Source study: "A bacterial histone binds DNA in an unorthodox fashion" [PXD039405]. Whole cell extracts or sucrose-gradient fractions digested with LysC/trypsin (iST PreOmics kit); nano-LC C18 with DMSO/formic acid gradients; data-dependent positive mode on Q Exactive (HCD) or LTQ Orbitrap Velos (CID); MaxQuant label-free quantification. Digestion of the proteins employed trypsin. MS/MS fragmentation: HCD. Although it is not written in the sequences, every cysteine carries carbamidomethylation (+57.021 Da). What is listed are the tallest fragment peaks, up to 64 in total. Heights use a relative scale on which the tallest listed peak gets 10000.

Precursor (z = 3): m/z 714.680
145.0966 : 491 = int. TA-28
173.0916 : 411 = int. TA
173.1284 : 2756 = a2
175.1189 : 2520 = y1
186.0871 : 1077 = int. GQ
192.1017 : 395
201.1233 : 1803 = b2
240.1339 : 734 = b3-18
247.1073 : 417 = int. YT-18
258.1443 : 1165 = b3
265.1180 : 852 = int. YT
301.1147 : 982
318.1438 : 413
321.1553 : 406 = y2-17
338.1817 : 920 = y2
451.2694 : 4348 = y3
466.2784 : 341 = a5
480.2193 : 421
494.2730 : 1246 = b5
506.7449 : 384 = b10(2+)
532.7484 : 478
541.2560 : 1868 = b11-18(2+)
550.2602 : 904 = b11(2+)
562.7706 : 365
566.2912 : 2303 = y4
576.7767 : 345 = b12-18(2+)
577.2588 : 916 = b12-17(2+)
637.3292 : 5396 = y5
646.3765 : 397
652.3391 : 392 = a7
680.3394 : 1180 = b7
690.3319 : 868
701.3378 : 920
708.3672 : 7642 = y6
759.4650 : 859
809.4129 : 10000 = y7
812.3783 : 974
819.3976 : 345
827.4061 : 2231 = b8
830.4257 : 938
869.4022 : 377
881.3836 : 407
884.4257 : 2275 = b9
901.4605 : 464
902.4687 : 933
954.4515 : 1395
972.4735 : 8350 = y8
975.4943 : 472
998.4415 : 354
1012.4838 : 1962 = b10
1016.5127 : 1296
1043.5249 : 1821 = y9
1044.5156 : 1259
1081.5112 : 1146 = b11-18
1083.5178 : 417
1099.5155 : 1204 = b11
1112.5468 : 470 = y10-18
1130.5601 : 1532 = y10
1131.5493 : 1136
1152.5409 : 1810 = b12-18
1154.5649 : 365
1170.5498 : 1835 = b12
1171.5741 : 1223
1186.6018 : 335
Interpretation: SLGVHGEFGQSAYTAADLYR (high)
Formula: C95H140N26O31
Monoisotopic mass: 2141.0178 Da
Explained intensity: 80%
Bond coverage: 16 of 19
From protein: Transketolase (B9G79_02120, A0A1Z3N4N1)
Order not fixed by the main ion series: S1-L2, V4-H5, G6-E7